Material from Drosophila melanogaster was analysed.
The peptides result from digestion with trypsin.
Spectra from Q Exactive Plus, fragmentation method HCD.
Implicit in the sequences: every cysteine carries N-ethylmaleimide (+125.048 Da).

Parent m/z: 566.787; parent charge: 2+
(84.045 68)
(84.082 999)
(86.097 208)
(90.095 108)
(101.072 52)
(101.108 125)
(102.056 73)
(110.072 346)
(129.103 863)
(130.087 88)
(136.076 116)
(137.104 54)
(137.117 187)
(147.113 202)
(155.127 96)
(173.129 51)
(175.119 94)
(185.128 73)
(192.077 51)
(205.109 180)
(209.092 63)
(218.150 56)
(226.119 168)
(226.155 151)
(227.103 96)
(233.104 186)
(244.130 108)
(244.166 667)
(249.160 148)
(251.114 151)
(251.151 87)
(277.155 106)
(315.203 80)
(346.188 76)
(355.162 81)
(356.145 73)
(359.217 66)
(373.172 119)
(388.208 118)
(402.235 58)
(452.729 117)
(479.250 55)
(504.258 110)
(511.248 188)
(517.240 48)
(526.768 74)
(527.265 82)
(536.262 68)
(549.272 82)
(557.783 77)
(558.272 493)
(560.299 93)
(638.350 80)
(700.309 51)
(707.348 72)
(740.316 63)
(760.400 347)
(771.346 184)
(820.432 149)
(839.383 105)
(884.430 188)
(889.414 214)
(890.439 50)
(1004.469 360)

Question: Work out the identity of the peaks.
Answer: 147.11 = y1, 244.17 = y2, 315.20 = y3, 402.24 = y4, 760.40 = y7, 1004.47 = y9, 244.13 = b2, 373.17 = b3, 889.41 = b8, 129.10 = y1-H2O, 130.09 = y1-NH3, 226.16 = y2-H2O, 226.12 = b2-H2O, 227.10 = b2-NH3, 355.16 = b3-H2O, 356.15 = b3-NH3, 101.11 = a1, 557.78 = precursor-H2O²⁺, 558.27 = precursor-NH3²⁺, 517.24 = int PNFSA, 84.05 = imm E-H2O, 84.08 = imm K-NH3, 102.06 = imm E

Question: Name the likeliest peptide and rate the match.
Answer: KDEPNFSAPK
Confidence: firm, 99%

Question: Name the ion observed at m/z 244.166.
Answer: What appears at m/z 244.166 is y2, namely the last 2 residues (PK), charge 1+.

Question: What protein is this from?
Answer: Nuclear pore complex protein Nup50 (Nup50, Q7K0D8), residues 365 to 374.

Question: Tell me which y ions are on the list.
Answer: y1, y2, y3, y4, y7 and y9.

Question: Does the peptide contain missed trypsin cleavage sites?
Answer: Yes; the enzyme missed 1, after K1.